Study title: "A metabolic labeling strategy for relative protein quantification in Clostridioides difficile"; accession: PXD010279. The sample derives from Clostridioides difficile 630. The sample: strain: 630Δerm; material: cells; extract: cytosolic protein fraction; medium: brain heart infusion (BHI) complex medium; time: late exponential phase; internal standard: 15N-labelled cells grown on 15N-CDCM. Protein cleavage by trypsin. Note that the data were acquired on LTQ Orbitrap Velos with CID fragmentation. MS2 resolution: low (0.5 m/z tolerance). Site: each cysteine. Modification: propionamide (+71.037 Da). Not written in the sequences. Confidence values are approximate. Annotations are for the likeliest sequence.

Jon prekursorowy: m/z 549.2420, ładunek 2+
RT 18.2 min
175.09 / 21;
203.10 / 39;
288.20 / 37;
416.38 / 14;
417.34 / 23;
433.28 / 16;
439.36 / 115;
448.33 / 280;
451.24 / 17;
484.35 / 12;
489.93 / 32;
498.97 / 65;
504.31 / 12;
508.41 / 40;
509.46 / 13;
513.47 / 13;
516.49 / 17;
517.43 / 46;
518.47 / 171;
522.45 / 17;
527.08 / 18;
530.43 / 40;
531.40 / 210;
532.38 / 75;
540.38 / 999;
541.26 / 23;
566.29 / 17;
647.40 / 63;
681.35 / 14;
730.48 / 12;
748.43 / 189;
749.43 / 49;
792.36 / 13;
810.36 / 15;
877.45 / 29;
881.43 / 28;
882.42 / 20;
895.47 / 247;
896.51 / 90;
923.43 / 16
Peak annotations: 203.10 b2 | 288.20 y2 | 417.34 y3 | 433.28 b4-18 | 439.36 y7-18^2 | 448.33 y7^2 | 451.24 b4 | 489.93 y8-18^2 | 498.97 y8^2 | 540.38 parent-18^2 | 566.29 b5 | 647.40 y5 | 681.35 b6 | 748.43 y6 | 749.43 y6 isotope | 792.36 b7-18 | 810.36 b7 | 877.45 y7-18 | 895.47 y7 | 896.51 y7 isotope | 923.43 b8
Putative peptide: TTM[Oxidation]TDDEIR
Chance of being right: 0.99
Chemical formula: C42H72N12O20S | Calculated monoisotopic mass: 1096.4707 Da | Intensity explained: 75% | Organism: Clostridioides difficile | Measured neutral mass: 1096.469 Da | Order not shown by the fragments: none